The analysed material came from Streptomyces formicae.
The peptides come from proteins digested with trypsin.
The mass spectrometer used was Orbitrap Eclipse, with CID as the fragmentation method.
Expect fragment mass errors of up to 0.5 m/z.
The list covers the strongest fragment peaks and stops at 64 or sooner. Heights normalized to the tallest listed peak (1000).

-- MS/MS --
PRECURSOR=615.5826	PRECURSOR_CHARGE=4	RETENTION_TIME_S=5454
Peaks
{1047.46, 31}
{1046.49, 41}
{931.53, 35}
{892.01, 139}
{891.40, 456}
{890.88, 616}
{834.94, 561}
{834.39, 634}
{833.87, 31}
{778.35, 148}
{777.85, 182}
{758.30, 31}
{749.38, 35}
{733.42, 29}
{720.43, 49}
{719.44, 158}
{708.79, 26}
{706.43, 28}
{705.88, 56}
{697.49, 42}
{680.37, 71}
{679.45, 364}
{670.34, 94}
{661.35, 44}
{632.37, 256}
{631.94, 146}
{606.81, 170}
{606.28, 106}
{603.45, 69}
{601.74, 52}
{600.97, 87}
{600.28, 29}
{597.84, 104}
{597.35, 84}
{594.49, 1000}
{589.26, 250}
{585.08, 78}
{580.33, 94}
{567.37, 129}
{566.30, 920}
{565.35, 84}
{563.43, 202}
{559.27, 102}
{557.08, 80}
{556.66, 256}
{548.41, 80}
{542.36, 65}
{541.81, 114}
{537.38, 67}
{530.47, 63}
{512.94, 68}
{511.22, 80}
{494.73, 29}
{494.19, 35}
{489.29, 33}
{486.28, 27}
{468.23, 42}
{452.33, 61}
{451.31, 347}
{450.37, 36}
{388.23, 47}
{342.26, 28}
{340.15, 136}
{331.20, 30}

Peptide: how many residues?
A total of 15 residues.

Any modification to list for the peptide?
Reportable modification: yes; a TMTpro tag on the N-terminus, carbamidomethylation on C2 and a TMTpro tag on K15.

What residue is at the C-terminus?
That is lysine (K).

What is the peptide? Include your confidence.
(+304.21)-MC(+57.02)WHYNTLSGLILDK(+304.21) (prob. 99%)

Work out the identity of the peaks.
451.31 is y1; 566.30 is y2; 679.45 is y3; 340.15 is y3++; 632.37 is y9++; 541.81 is b5++; 705.88 is b8++; 749.38 is b9++; 777.85 is b10++; 834.39 is b11++; 890.88 is b12++; 548.41 is y2-H2O; 452.33 is y1 13C; 567.37 is y2 13C; 680.37 is y3 13C

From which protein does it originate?
Amine oxidase (KY5_6313, A0A291QHY4), residues 68 to 82.

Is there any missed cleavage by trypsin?
No, none.